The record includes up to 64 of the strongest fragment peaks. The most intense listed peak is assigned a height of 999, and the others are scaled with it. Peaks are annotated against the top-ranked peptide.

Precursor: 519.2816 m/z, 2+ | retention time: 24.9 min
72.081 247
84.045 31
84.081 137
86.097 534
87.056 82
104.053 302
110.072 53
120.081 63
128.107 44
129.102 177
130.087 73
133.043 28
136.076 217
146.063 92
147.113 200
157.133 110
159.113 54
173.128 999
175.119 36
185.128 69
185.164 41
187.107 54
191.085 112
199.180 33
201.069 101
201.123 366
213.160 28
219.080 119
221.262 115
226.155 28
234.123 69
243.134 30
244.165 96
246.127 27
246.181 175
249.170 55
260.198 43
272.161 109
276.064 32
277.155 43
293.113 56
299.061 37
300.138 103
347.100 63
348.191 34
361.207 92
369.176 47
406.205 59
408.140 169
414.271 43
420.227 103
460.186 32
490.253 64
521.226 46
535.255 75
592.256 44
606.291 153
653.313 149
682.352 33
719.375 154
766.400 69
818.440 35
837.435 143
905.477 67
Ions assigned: {"147.11": "y1", "246.18": "y2", "361.21": "y3", "490.25": "y4", "653.31": "y5", "766.40": "y6", "837.44": "y7", "201.12": "b2", "272.16": "b3", "129.10": "y1-H2O", "130.09": "y1-NH3", "173.13": "a2", "244.17": "a3", "157.13": "internal LA-CO", "185.13": "internal LA", "277.16": "internal LY", "293.11": "internal YE", "348.19": "internal ALY", "408.14": "internal YED", "521.23": "internal LYED", "72.08": "Imm-V", "84.05": "Imm-E-H2O", "84.08": "Imm-K-NH3", "86.10": "Imm-L/I", "136.08": "Imm-Y"}
Peptide call: SLALYEDVK
Estimated confidence: 99%
Mods: none | Molecular formula: C47H76N10O16 | Monoisotopic mass: 1036.5441 Da | Error: +4.4 ppm | Intensity explained: 62% | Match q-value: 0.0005 | From protein: Uncharacterized protein (PF3D7_1438600, Q8IL82) | Taxon: Plasmodium falciparum | Order not fixed by the main ion series: S1-L2

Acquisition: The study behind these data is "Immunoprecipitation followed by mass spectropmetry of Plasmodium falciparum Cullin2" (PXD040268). Species of origin: Plasmodium falciparum 3D7. Cleaved with trypsin. Mass spectrometer: Q Exactive HF. Fragmentation method: HCD.